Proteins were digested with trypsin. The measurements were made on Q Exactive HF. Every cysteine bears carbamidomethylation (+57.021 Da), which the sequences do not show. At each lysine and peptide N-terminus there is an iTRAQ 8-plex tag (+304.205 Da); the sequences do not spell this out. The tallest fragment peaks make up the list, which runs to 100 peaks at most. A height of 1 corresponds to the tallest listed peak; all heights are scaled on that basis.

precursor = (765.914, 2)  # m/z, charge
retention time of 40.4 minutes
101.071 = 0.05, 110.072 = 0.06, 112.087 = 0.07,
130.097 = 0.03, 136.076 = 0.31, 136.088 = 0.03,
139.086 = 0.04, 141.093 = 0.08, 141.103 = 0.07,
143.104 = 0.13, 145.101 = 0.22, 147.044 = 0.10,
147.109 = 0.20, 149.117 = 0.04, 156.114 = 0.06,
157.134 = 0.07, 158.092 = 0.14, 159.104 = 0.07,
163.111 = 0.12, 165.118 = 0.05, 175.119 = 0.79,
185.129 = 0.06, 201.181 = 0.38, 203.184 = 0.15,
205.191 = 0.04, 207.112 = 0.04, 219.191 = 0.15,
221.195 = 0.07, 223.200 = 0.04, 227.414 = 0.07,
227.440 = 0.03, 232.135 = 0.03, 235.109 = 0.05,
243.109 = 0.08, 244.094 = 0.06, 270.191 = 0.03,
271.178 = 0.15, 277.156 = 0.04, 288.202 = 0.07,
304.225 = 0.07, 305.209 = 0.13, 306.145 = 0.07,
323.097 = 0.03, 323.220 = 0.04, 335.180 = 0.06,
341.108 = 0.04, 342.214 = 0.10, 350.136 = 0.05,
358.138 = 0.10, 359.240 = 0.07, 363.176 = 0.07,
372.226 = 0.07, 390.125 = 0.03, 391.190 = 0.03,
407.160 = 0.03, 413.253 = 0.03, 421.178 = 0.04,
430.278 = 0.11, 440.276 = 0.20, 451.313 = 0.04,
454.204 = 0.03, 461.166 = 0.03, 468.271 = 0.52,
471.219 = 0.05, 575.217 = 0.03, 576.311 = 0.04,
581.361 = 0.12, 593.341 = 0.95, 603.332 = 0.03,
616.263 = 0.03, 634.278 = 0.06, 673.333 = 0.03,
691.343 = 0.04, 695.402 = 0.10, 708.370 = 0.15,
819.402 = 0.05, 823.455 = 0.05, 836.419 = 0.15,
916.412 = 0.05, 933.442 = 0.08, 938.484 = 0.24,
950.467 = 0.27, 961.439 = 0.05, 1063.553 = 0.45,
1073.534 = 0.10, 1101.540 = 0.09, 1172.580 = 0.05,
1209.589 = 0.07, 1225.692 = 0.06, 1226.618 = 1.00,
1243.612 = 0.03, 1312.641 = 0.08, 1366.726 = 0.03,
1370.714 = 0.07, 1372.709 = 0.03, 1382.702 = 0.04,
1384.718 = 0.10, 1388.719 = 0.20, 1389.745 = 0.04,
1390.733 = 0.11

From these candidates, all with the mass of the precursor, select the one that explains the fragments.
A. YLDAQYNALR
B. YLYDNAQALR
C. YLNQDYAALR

Answer C: YLNQDYAALR. Matched b and y ions by option: 9 for A, 9 for B and 17 for C.

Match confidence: secure
Assigned peaks: b8-NH3 1226.618, y5 593.341, y1 175.119, b1 468.271, y9 1063.553, Y immonium 136.076, y8 950.467, b5 938.484, a1 440.276, y7 836.419, y6 708.370, y2-NH3 271.178, y1-NH3 158.092, b2 581.361, y4 430.278, internal-NQD 358.138, b3 695.402, y3-NH3 342.214, b6 1101.540, internal-NQ 243.109, y8-NH3 933.442, y3 359.240, R-NH3 immonium 112.087, y2 288.202, internal-AL-CO 157.134, internal-YAA 306.145, internal-QD 244.094, internal-AL 185.129, b7 1172.580, internal-DYA 350.136, y7-NH3 819.402, internal-LNQD 471.219, Q immonium 101.071, internal-YA 235.109, b4 823.455, y5-NH3 576.311, y6-NH3 691.343, internal-YA-CO 207.112, b8 1243.612, y4-NH3 413.253, y2-H2O 270.191